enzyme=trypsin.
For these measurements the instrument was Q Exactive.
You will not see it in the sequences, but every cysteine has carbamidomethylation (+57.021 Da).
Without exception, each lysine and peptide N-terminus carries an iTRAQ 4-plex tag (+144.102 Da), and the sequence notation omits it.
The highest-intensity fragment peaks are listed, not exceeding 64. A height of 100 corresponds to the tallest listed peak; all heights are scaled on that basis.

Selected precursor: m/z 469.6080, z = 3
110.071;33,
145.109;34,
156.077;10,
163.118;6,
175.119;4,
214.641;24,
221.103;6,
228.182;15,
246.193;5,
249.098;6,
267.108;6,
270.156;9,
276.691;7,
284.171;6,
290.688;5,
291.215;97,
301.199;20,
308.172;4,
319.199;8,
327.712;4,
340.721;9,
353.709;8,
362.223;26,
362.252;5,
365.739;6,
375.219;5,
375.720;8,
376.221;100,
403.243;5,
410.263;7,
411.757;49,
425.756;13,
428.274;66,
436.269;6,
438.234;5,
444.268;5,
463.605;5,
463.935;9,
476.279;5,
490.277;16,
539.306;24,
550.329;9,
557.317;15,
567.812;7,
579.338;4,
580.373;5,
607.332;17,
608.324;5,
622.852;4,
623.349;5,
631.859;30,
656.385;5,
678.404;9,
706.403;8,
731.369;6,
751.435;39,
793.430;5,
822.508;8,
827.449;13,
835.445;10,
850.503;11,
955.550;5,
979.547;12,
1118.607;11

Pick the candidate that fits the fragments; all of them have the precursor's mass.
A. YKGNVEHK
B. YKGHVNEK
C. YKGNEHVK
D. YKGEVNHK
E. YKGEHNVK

A, YKGNVEHK. Matched ions (b and y): 17 for A, 7 for B, 10 for C, 11 for D and 7 for E.

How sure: very high, 99%
Interpreted peaks:
110.071: immonium H
145.109: cleaved tag
214.641: y2(2+)
249.098: internal-EH-H2O
267.108: internal-EH
270.156: y3-H2O(2+)
290.688: b2(2+)
291.215: y1
308.172: b1
319.199: b3(2+)
376.221: b4(2+)
410.263: y2-H2O
425.756: b5(2+)
428.274: y2
444.268: internal-KGN
463.605: precursor-H2O(3+)
463.935: precursor-NH3(3+)
490.277: b6(2+)
539.306: y3-H2O
550.329: y7(2+)
557.317: y3
580.373: b2
656.385: y4
751.435: b4
822.508: a5
827.449: y6
850.503: b5
979.547: b6